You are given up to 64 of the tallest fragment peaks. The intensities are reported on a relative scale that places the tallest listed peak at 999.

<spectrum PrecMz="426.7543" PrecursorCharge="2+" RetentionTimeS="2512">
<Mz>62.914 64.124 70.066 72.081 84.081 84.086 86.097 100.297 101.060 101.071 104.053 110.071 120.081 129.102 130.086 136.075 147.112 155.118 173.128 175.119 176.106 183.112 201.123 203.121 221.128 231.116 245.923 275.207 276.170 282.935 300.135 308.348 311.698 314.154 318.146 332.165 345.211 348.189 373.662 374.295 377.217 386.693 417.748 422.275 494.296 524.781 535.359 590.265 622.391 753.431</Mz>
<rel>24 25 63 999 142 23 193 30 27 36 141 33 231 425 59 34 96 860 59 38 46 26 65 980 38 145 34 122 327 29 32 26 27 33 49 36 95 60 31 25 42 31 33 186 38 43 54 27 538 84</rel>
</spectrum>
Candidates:
1. VMSIFKK 0.99
Error: +0.2 ppm | Share of listed intensity explained: 76% | Backbone bonds with an ion: 6 of 6 | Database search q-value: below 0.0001 | Taxon: Bacillus atrophaeus | Observed mass: 851.494 Da
Assigned peaks:
- 72.081: imm(V)
- 84.081: imm(K-NH3)
- 86.097: imm(L/I)
- 104.053: imm(M)
- 120.081: imm(F)
- 129.102: y_1-H2O+
- 130.086: y_1-NH3+
- 147.112: y_1+
- 173.128: int(SI-CO)
- 183.112: int(SI-H2O)
- 201.123: int(SI)
- 203.121: a_2+
- 231.116: b_2+
- 275.207: y_2+
- 276.170: int(FK)
- 300.135: b_3-H2O+
- 311.698: y_5++
- 314.154: int(MSI-H2O)
- 318.146: b_3+
- 332.165: int(MSI)
- 348.189: int(SIF)
- 377.217: y_6++
- 417.748: prec-H2O++
- 422.275: y_3+
- 535.359: y_4+
- 622.391: y_5+
- 753.431: y_6+

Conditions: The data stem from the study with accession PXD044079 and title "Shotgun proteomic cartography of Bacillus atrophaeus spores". The sample under study is from Bacillus atrophaeus ATCC 9372. The sample: strain: ATCC 9372; material: spores; extract: SDS-PAGE single band, trypsin digest. Digestion of the proteins employed trypsin. Acquisition was done on Q Exactive HF.